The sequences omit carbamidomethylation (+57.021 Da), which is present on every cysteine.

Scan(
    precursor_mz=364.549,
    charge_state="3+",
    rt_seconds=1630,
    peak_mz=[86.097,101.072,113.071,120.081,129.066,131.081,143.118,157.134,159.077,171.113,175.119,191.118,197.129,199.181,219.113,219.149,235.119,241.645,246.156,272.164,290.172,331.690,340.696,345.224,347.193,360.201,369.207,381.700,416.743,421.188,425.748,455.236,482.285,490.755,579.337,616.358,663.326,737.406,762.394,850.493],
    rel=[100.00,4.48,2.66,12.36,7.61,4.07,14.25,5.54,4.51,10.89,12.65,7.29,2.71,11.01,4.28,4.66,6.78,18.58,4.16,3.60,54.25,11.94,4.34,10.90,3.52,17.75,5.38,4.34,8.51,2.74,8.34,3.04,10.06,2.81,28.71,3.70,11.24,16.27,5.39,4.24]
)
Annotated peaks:
86.097  imm. L/I
290.172  y_5^2
579.337  y_5
241.645  y_4^2
360.201  y_7-H2O^2
737.406  y_7
143.118  internal GL-CO
175.119  y_1
331.690  y_6-H2O^2
345.224  y_3
171.113  internal GL
482.285  y_4
416.743  y_8-H2O^2
425.748  y_8^2
129.066  b_2
235.119  internal PH
369.207  y_7^2
159.077  internal GT
101.072  a_2
340.696  y_6^2
850.493  y_8
246.156  y_2
131.081  internal GT-CO
Assignment: AGLLGTPHVAR
Assignment confidence: 0.99
PTMs: none; Calculated monoisotopic mass: 1090.6247 Da; Cleavages seen: 9 of 10; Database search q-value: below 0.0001; Source protein: Myo-inositol 2-dehydrogenase (FRAAL3556, Q0RJW1); Observed mass: 1090.625 Da; Order taken from the database: A1-G2

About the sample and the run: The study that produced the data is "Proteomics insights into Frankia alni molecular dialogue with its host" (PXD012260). Sample from Frankia alni ACN14a. Proteins were cut into peptides with trypsin. The spectra were recorded on Q Exactive.